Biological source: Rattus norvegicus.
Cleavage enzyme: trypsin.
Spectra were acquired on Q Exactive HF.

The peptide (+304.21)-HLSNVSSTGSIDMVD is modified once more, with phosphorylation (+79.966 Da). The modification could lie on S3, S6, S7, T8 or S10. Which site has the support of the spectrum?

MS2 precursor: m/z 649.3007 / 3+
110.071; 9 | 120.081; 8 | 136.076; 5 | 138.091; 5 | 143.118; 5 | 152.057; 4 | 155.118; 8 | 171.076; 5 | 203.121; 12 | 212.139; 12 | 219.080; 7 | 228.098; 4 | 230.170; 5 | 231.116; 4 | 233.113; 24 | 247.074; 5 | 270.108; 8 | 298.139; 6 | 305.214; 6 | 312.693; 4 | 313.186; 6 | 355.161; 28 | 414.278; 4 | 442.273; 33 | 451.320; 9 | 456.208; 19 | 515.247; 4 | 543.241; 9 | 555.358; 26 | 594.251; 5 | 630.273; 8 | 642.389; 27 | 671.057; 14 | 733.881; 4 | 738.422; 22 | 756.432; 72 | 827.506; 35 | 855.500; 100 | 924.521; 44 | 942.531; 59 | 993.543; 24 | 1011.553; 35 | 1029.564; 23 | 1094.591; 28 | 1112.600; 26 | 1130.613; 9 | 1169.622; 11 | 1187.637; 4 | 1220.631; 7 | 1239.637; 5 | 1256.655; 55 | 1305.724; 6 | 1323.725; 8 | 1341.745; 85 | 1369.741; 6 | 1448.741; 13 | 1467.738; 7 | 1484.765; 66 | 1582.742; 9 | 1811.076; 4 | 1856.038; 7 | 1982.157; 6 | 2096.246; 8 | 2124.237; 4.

Localized to S10: (+304.21)-HLSNVSSTGS(+79.97)IDMVD. When tested against b8 at 1130.613 and b9 at 1187.637, the placement at S10 holds and the placement at T8 does not. S10 fits b7 at 1029.564, b8 at 1130.613 and b9 at 1187.637; the alternative, S7, fails to. Evidence: b6 at 942.531, b7 at 1029.564 and b8 at 1130.613. Fits S10. Does not fit S6.

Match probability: 0.98
Peak annotations: y2 = 233.113, b1 = 442.273, b2 = 555.358, b3 = 642.389, b4 = 756.432, b5 = 855.500, b6 = 942.531, b7 = 1029.564, b8 = 1130.613, b9 = 1187.637, b12 = 1582.742, b3-18(2+) = 312.693, b4-18 = 738.422, b6-18 = 924.521, b7-18 = 1011.553, b8-18 = 1112.600, b9-18 = 1169.622, b10-98 = 1256.655, b11-98 = 1369.741, b12-98 = 1484.765, a1 = 414.278, a5 = 827.506, int(MV-28) = 203.121, int(DM-28) = 219.080, int(MV) = 231.116, int(DM) = 247.074, immonium H = 110.071, intact tag = 305.214